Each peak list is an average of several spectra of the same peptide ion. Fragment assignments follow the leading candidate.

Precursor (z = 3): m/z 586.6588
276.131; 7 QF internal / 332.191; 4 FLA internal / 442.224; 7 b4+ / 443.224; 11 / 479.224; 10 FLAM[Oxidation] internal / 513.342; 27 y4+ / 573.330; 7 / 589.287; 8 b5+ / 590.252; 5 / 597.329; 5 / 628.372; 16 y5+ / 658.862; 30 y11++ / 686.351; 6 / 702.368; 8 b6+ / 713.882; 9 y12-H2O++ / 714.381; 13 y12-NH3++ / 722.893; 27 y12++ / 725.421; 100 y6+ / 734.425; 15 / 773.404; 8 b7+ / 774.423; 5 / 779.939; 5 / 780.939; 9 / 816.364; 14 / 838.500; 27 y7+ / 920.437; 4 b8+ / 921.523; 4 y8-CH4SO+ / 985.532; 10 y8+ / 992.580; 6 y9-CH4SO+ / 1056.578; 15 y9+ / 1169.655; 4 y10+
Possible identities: {"AELQFLAM[Oxidation]LPDIRPK": "high"}
Formula: C80H132N20O22S; Monoisotopic mass: 1756.9546 Da; Order taken from the database: A1-L3, I12-K15

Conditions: Sample organism: Zea mays. Spectra were acquired by CID fragmentation.